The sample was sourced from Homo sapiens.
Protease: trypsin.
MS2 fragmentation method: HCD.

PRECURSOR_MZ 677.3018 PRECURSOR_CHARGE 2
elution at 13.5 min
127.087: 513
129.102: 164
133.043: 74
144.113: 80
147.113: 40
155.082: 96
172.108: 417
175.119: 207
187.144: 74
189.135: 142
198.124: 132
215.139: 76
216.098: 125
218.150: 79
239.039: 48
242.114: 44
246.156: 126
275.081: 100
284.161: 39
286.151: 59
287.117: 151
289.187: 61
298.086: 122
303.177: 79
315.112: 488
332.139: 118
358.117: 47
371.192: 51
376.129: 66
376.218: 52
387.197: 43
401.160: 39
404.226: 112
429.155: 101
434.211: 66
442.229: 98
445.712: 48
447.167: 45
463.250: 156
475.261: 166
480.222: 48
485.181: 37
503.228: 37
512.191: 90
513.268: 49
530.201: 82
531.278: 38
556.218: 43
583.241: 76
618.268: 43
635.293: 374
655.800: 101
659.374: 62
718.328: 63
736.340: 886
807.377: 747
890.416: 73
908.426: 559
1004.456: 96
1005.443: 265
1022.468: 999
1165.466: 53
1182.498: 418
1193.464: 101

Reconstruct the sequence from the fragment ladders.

The uncharged mass of the precursor at m/z 677.3018 (2+) is 1352.589 Da.

Start at 19.018 (water plus a proton) and follow the y series from the C-terminus:
y1 175.119: +156.101 = R
y2 303.177: +128.058 = Q
y3 404.226: +101.049 = T
y4 475.261: +71.035 = A
y5 635.293: +160.032 = C(+57.02)
y6 736.340: +101.047 = T
y7 807.377: +71.037 = A
y8 908.426: +101.049 = T
y9 1022.468: +114.042 = N
y10 1182.498: +160.030 = C(+57.02)
Taking the last y ion from MH+ leaves 171.10 = K with the terminal +43.01

b series, read from the N-terminus, starting from a proton (1.007):
b1 172.108: +171.101 = K with the terminal +43.01
b2 332.139: +160.031 = C(+57.02)
b ion 618.268: +286.129 = an unresolved gap

The matching peptide is [Carbamyl]-KC[Carbamidomethyl]NTATC[Carbamidomethyl]ATQR; 1352.593 Da is its calculated mass.

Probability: 0.99
Marked peaks: 133.043 imm C(cam), 144.113 a1, 172.108 b1, 175.119 y1, 216.098 internal NT, 275.081 internal C[Carbamidomethyl]N, 286.151 y2-17, 303.177 y2, 315.112 b2-17, 332.139 b2, 358.117 internal C[Carbamidomethyl]NT-18, 376.129 internal C[Carbamidomethyl]NT, 387.197 y3-17, 404.226 y3, 429.155 b3-17, 445.712 y8-18^2, 447.167 internal C[Carbamidomethyl]NTA, 475.261 y4, 503.228 y9-17^2, 530.201 b4-17, 583.241 y10-17^2, 618.268 b5, 635.293 y5, 718.328 y6-18, 736.340 y6, 807.377 y7, 890.416 y8-18, 908.426 y8, 1004.456 y9-18, 1005.443 y9-17, 1022.468 y9, 1165.466 y10-17, 1182.498 y10